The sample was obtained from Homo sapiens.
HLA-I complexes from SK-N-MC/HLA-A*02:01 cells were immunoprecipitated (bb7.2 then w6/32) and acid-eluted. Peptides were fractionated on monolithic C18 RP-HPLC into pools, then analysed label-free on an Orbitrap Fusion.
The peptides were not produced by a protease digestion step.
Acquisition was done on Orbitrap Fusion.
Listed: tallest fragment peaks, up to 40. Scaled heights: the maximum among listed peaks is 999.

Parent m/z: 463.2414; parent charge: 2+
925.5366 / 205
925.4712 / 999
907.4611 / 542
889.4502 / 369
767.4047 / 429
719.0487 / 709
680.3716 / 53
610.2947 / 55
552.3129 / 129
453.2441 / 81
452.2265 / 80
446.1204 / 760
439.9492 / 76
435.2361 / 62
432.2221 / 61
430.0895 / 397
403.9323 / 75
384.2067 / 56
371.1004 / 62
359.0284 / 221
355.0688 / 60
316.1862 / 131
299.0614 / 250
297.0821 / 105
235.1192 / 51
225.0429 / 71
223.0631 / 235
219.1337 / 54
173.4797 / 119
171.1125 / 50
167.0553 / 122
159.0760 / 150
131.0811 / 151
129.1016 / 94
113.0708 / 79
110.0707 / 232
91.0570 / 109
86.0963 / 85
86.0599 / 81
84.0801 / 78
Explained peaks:
m/z 219.13: y2
m/z 316.19: y3
m/z 453.24: y4
m/z 552.31: y5
m/z 680.37: y6
m/z 767.40: y7
m/z 384.21: y7(2+)
m/z 159.08: b2
m/z 610.29: b6
m/z 435.24: y4-H2O
m/z 131.08: a2
m/z 925.47: p
m/z 452.23: int SQVH
m/z 110.07: imm(H)
Rank 1: GTSQVHPTV - high
PTMs: none; Monoisotopic mass: 924.4665 Da; Intensity explained: 34%; Bond coverage: 6 of 8; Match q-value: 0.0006; Source protein: Ubiquilin-4 (UBQLN4, Q9NRR5); Position in protein: 354-362; Protein's organism: Homo sapiens; Residues whose order the peaks leave open: G1-T2, T8-V9